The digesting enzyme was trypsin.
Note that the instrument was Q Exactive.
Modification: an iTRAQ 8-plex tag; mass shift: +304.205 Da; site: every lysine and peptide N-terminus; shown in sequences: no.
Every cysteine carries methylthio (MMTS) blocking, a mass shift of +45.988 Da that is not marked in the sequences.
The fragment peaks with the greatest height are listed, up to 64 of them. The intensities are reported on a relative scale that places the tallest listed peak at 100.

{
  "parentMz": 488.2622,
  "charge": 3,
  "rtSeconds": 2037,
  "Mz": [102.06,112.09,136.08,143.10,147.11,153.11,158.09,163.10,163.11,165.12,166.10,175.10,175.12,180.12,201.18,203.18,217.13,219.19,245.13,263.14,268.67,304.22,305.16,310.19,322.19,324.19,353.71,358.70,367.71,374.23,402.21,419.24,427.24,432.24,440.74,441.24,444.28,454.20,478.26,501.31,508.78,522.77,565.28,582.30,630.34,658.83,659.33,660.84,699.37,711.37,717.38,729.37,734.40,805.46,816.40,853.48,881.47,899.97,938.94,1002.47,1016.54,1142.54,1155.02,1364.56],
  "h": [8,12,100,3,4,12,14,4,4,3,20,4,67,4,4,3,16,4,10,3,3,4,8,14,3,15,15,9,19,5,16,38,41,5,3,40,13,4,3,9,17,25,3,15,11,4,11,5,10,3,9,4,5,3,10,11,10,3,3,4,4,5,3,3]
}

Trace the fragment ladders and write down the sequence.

Neutral precursor mass: 1461.765 Da, from m/z 488.2622 at charge 3+.

Reading the y ions from the C-terminus, with water plus a proton (19.018) as the start:
y1 175.12: +156.10 = R
y2 322.19: +147.07 = F
y3 419.24: +97.05 = P
y4 582.30: +163.06 = Y
y5 729.37: +147.07 = F
y6 816.40: +87.03 = S
y(n) 1002.47: +186.07 = a gap that fits W, or A + D, or E + G (order open)
Step from the last y ion to MH+: 460.30 = R with the terminal +304.21

b series, read from the N-terminus, starting from a proton (1.007):
b(n) 734.40: +733.39 = a stretch of undetermined residues
b(n) 881.47: +147.07 = F

What the steps support is R(186.07 Da)SFYPFR; they leave the rest open.

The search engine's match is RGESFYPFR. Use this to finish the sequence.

Gap 186.07 -> GE (186.064)
Total: 1461.767 Da calculated, 1461.765 Da from the precursor.

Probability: 99%
Assignments:
102.06  imm(E)
112.09  imm(R-NH3)
136.08  imm(Y)
158.09  y1-NH3
175.12  y1
217.13  int PF-CO
245.13  int PF
305.16  y2-NH3
322.19  y2
324.19  b3^2
358.70  b4-H2O^2
367.71  b4^2
402.21  y3-NH3
419.24  y3
432.24  b5-H2O^2
441.24  b5^2
501.31  b2-NH3
522.77  b6^2
565.28  y4-NH3
582.30  y4
630.34  b3-NH3
717.38  b4-NH3
729.37  y5
734.40  b4
816.40  y6
853.48  a5
881.47  b5
1002.47  y8